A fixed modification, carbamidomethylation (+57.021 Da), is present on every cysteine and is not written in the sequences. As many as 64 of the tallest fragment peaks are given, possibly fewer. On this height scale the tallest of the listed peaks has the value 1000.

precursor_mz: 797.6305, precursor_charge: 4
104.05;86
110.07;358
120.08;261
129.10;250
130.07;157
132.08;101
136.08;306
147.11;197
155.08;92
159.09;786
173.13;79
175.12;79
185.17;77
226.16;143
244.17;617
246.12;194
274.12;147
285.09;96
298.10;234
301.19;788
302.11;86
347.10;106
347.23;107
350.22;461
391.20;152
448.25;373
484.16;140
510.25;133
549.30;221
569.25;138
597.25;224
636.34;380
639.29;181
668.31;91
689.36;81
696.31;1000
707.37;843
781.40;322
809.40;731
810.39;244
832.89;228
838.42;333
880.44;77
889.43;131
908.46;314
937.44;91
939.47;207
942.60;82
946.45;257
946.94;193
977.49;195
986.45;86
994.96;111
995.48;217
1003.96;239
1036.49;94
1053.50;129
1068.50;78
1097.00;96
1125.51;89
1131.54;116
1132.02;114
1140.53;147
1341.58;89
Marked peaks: 147.11 = y1, 244.17 = y2, 301.19 = y3, 448.25 = y4, 549.30 = y5, 636.34 = y6, 707.37 = y7, 838.42 = y8, 939.47 = y9, 1053.50 = y10, 832.89 = y14 2+, 889.43 = y15 2+, 946.45 = y16 2+, 1003.96 = y17 2+, 1097.00 = y18 2+, 1140.53 = y19 2+, 350.22 = b3, 510.25 = b4, 639.29 = b5, 696.31 = b6, 809.40 = b7, 908.46 = b8, 129.10 = y1-H2O, 226.16 = y2-H2O, 689.36 = y7-H2O, 937.44 = y16-H2O 2+, 994.96 = y17-H2O 2+, 1132.02 = y19-NH3 2+, 977.49 = b9-H2O, 185.17 = a2, 668.31 = a6, 781.40 = a7, 155.08 = internal GP, 246.12 = internal SW-CO, 274.12 = internal SW, 298.10 = internal HC, 302.11 = internal WD, 347.10 = internal CEG, 104.05 = imm(M), 110.07 = imm(H), 120.08 = imm(F), 136.08 = imm(Y), 159.09 = imm(W)
Peptide candidates: {"IVHCEGIVSWDNLYREYNTMASTFGPK": 0.99}
Molecular formula: C142H211N37O43S2
Mass error: +0.8 ppm
Intensity explained: 82%
Bonds covered: 21 of 26
Order taken from the database: I1-H3, Y14-Y17

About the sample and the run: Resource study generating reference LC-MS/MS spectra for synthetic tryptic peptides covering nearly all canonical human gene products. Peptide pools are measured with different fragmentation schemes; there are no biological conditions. Conditions of this sample: run type: standard. Fragmentation = HCD. Origin: chemical peptide synthesis.